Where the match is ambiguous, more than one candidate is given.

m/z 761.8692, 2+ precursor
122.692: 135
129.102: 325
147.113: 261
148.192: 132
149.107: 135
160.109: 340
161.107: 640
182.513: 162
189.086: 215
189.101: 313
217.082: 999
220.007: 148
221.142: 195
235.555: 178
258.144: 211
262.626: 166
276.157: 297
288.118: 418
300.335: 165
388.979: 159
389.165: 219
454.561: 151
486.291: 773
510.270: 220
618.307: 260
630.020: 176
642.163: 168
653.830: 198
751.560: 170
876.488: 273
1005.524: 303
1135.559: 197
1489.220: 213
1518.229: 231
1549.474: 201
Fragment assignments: y1 = 147.113, y2 = 276.157, y4 = 486.291, y7 = 876.488, y8 = 1005.524, y10²⁺ = 618.307, y11²⁺ = 653.830, b2 = 217.082, b3 = 288.118, b4 = 389.165, y1-H2O = 129.102, y2-H2O = 258.144, a2 = 189.086
ID: TDATEEDFKPIEK
Confidence: confident, 99%
Mods: none
Molecular formula: C66H103N15O26
Cleavages seen: 8 of 12
Neutral mass: 1521.724 Da
Order not shown by the fragments: T1-D2, D7-K9, P10-I11

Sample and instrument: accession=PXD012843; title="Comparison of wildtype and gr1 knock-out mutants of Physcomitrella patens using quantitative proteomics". Sample organism: Physcomitrium patens. The enzyme used for digestion was trypsin. MS instrument: Q Exactive | fragmentation: HCD.